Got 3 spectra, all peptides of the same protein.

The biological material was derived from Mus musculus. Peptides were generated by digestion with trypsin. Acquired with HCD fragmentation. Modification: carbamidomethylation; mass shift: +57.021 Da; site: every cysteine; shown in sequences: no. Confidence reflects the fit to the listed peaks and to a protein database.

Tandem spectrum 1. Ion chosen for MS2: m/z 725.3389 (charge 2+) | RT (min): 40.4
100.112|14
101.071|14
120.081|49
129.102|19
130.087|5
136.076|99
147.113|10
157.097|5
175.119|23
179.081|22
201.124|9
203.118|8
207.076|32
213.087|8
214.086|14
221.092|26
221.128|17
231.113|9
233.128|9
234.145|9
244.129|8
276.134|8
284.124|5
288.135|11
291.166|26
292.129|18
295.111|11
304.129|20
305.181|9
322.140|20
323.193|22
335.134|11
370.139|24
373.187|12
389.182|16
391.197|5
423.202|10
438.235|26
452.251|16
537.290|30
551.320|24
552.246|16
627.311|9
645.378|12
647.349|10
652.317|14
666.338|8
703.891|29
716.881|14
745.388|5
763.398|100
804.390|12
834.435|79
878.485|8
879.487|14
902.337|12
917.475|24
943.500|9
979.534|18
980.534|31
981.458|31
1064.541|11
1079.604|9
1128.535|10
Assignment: YGTFM(+15.99)APDLFGSK, 99%
Assigned peaks: 147.113 -> y1 +K; 234.145 -> y2 +S; 291.166 -> y3 +G; 438.235 -> y4 +F; 551.320 -> y5 +L; 763.398 -> y7 +PD; 834.435 -> y8 +A; 1128.535 -> y10 +FM(+15.99); 221.092 -> b2 +YG; 322.140 -> b3 +T; 129.102 -> y1-H2O; 130.087 -> y1-NH3; 745.388 -> y7-H2O; 917.475 -> y9-CH4SO; 1064.541 -> y10-CH4SO; 304.129 -> b3-H2O; 552.246 -> b5-CH4SO; 213.087 -> int. PD; 284.124 -> int. APD; 292.129 -> int. FGS; 295.111 -> int. FM(+15.99); 120.081 -> F immonium; 136.076 -> Y immonium

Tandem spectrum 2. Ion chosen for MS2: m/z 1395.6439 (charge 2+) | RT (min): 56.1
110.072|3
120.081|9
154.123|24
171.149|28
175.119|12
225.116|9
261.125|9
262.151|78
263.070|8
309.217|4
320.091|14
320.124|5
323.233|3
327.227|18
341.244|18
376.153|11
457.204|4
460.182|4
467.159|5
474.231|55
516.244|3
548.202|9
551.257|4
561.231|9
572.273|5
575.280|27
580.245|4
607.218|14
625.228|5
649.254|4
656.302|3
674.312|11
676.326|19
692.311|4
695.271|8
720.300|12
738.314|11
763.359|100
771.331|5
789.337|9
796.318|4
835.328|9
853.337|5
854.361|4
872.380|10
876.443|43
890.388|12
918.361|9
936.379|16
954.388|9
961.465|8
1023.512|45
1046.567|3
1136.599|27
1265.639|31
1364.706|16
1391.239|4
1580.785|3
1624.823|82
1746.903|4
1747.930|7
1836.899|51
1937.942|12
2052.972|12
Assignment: GTFGDM(+15.99)LDTPDPYVELFISTTPDSR, 99%
Assigned peaks: 175.119 -> y1 +R; 262.151 -> y2 +S; 474.231 -> y4 +PD; 575.280 -> y5 +T; 676.326 -> y6 +T; 763.359 -> y7 +S; 876.443 -> y8 +I; 1023.512 -> y9 +F; 1136.599 -> y10 +L; 1265.639 -> y11 +E; 1364.706 -> y12 +V; 1624.823 -> y14 +PY; 1836.899 -> y16 +PD; 1937.942 -> y17 +T; 2052.972 -> y18 +D; 625.228 -> b6; 738.314 -> b7 +L; 853.337 -> b8 +D; 954.388 -> b9 +T; 457.204 -> y4-NH3; 460.182 -> b5-H2O; 561.231 -> b6-CH4SO; 607.218 -> b6-H2O; 674.312 -> b7-CH4SO; 720.300 -> b7-H2O; 789.337 -> b8-CH4SO; 835.328 -> b8-H2O; 890.388 -> b9-CH4SO; 936.379 -> b9-H2O; 261.125 -> int. M(+15.99)L; 263.070 -> int. DM(+15.99); 320.091 -> int. GDM(+15.99); 320.124 -> int. FGD; 376.153 -> int. DM(+15.99)L; 467.159 -> int. FGDM(+15.99); 572.273 -> int. PDPYV; 120.081 -> F immonium

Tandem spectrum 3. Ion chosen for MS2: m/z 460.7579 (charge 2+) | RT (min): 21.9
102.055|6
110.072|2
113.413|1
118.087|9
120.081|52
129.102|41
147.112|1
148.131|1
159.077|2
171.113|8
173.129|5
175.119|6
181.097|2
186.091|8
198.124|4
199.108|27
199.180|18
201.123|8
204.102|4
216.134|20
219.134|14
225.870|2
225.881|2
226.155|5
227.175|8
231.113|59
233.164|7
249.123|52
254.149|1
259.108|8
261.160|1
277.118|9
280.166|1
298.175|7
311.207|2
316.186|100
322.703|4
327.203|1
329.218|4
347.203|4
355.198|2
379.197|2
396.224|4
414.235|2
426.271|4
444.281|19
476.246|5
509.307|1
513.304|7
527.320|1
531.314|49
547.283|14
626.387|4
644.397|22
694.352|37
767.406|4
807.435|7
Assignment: EFLSKPTV, 99%
Assigned peaks: 118.087 -> y1 +V; 219.134 -> y2 +T; 316.186 -> y3 +P; 444.281 -> y4 +K; 531.314 -> y5 +S; 644.397 -> y6 +L; 322.703 -> y6^2; 277.118 -> b2 +EF; 201.123 -> y2-H2O; 298.175 -> y3-H2O; 426.271 -> y4-H2O; 513.304 -> y5-H2O; 626.387 -> y6-H2O; 259.108 -> b2-H2O; 102.055 -> a1; 249.123 -> a2; 171.113 -> int. PT-CO; 181.097 -> int. PT-H2O; 198.124 -> int. SK-H2O; 199.108 -> int. PT; 216.134 -> int. SK; 226.155 -> int. KP; 233.164 -> int. FL-CO; 261.160 -> int. FL; 311.207 -> int. LSK-H2O; 327.203 -> int. KPT; 329.218 -> int. LSK; 414.235 -> int. SKPT; 120.081 -> F immonium

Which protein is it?
Cytosolic phospholipase A2 (Pla2g4a, P47713).

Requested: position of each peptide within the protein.
GTFGDMLDTPDPYVELFISTTPDSR (33-57), YGTFMAPDLFGSK (359-371), EFLSKPTV (741-748).

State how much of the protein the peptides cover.
Coverage 6% (46/748 residues).